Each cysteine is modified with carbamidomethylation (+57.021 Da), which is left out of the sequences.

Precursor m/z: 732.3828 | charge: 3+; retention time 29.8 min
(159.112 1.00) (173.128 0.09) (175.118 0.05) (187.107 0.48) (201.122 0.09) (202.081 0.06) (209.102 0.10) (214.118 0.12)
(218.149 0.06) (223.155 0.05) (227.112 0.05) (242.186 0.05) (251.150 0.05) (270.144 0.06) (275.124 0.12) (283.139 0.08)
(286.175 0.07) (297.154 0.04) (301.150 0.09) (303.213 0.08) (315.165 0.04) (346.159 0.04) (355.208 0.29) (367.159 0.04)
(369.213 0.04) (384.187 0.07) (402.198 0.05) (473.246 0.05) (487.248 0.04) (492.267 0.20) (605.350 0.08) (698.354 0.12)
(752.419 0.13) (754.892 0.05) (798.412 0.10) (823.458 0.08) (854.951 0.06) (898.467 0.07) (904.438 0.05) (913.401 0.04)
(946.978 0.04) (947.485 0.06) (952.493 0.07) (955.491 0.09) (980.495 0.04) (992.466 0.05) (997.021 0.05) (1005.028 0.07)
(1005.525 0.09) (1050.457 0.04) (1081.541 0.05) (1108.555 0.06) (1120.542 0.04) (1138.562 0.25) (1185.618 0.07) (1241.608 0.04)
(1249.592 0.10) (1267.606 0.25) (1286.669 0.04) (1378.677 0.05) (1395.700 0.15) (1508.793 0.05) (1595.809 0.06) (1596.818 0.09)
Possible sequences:
  SVVNSISLKEGEEAFIHHAK 0.99
Modified residues: none; Molecular formula: C97H155N27O31; Monoisotopic mass: 2194.1382 Da; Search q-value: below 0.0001; Protein match: Methionine synthase (Fjoh_1510, A5FJS4); Location: 120-139; Taxon: Flavobacterium johnsoniae; Residues the ladder does not order: S1-V2, A19-K20
Peak annotations:
- 159.112: a2+
- 187.107: b2+
- 201.122: y2-NH3+
- 202.081: int. NS
- 209.102: int. HA
- 214.118: int. VN
- 218.149: y2+
- 223.155: int. IH-CO
- 242.186: int. LK
- 251.150: int. IH
- 275.124: int. HH
- 283.139: int. VNS-H2O
- 286.175: b3+
- 297.154: int. NSI-H2O
- 301.150: int. VNS
- 315.165: int. NSI
- 346.159: int. HHA
- 355.208: y3+
- 402.198: int. NSIS
- 487.248: b5+
- 492.267: y4+
- 605.350: y5+
- 698.354: y12++
- 752.419: y6+
- 754.892: y13++
- 798.412: y14++
- 823.458: y7+
- 854.951: y15++
- 898.467: y16++
- 946.978: y17-NH3++
- 947.485: y17-NH3++ isotope
- 952.493: y8+
- 955.491: y17++
- 980.495: b18-H2O++
- 1005.028: y18++
- 1005.525: y18++ isotope
- 1081.541: y9+
- 1120.542: y10-H2O+
- 1138.562: y10+
- 1249.592: y11-H2O+
- 1267.606: y11+
- 1378.677: y12-NH3+
- 1395.700: y12+
- 1508.793: y13+
- 1595.809: y14+
- 1596.818: y14+ isotope

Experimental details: This sample is of Flavobacterium johnsoniae UW101 origin. Recorded for this sample: strain: UW101; material: soluble fraction; extract: SDS-PAGE gel bands, trypsin digest. Proteins were digested with trypsin. Spectra from Orbitrap Fusion Lumos.